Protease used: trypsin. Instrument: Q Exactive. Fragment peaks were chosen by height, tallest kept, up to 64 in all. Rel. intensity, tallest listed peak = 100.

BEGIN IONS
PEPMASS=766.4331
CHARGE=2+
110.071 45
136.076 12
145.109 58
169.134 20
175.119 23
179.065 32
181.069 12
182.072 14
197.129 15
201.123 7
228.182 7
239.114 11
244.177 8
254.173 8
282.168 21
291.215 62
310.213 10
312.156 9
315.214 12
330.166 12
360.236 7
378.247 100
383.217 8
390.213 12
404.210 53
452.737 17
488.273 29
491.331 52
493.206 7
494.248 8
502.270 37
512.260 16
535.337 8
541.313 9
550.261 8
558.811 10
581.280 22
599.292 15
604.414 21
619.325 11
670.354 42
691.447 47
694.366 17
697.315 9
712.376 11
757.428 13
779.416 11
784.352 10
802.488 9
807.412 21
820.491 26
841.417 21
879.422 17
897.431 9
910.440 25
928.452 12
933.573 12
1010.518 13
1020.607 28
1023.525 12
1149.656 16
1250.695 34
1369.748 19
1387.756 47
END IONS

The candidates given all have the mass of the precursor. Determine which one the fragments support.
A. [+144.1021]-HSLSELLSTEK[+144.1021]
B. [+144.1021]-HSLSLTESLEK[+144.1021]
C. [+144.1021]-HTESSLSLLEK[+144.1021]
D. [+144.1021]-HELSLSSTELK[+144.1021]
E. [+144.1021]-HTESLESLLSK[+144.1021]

Selected: E, [+144.1021]-HTESLESLLSK[+144.1021]. Compare the matched b and y ions: 3 for A, 3 for B, 9 for C, 3 for D and 17 for E.

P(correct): 99%
Explained peaks: y1 291.215, y2 378.247, y3 491.331, y4 604.414, y5 691.447, y6 820.491, y7 933.573, y8 1020.607, y9 1149.656, y10 1250.695, b1 282.168, b2 383.217, b3 512.260, b4 599.292, b5 712.376, b6 841.417, b7 928.452, y2-H2O 360.236, b3-H2O 494.248, b4-H2O 581.280, b5-H2O 694.366, b7-H2O 910.440, b8-H2O 1023.525, a1 254.173, precursor-H2O^2 757.428, int. SL 201.123, int. ESL-H2O 312.156, int. ESL 330.166, immonium H 110.071, intact tag 145.109